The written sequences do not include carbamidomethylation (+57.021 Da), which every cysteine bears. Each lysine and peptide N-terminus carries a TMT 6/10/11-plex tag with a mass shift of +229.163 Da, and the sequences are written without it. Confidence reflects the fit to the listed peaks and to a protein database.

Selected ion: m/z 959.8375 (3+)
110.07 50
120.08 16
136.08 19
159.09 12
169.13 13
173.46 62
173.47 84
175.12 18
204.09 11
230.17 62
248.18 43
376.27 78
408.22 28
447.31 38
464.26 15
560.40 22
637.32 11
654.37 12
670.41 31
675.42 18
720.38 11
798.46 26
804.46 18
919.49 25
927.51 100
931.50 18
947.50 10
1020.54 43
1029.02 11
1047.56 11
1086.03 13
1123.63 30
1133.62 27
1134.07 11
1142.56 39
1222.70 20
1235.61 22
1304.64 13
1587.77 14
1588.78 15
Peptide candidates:
  NLNVQEPVVEETYITDEDLAK - 0.99
Mods: only the fixed ones; Molecular formula: C121[13C]8H207N27[15N]2O44; Precursor mass error: -5.4 ppm; From protein: Uncharacterized protein (CTHT_0007040, G0RYK7); Protein positions: 14-34; Measured neutral mass: 2876.491 Da; Residues the ladder does not order: N1-V4, P7-V8, E10-Y13
Interpreted peaks:
110.07 50 ?
120.08 16 ?
136.08 19 immonium Y
159.09 12 ?
169.13 13 ?
173.46 62 ?
173.47 84 ?
175.12 18 ?
204.09 11 ?
230.17 62 tag ion
248.18 43 ?
376.27 78 y_1
408.22 28 ?
447.31 38 y_2
464.26 15 ?
560.40 22 y_3
637.32 11 ?
654.37 12 ?
670.41 31 b_4
675.42 18 y_4
720.38 11 ?
798.46 26 b_5
804.46 18 y_5
919.49 25 y_6
927.51 100 b_6
931.50 18 ?
947.50 10 ?
1020.54 43 y_7
1029.02 11 ?
1047.56 11 ?
1086.03 13 ?
1123.63 30 b_8
1133.62 27 y_8
1134.07 11 ?
1142.56 39 ?
1222.70 20 b_9
1235.61 22 ?
1304.64 13 ?
1587.77 14 ?
1588.78 15 ?

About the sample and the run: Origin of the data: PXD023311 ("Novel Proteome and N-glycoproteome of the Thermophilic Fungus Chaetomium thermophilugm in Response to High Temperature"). This sample is of Thermochaetoides thermophila origin. Conditions of this sample: strain: CGMCC 3.17990; material: mycelium; medium: CCM medium; time: 3 days growth; temperature: 30, 50 and 55 °C mixed in one TMT set; fraction: 4. Digestion: trypsin. Precursors were fragmented using HCD; instrument: Q Exactive Plus.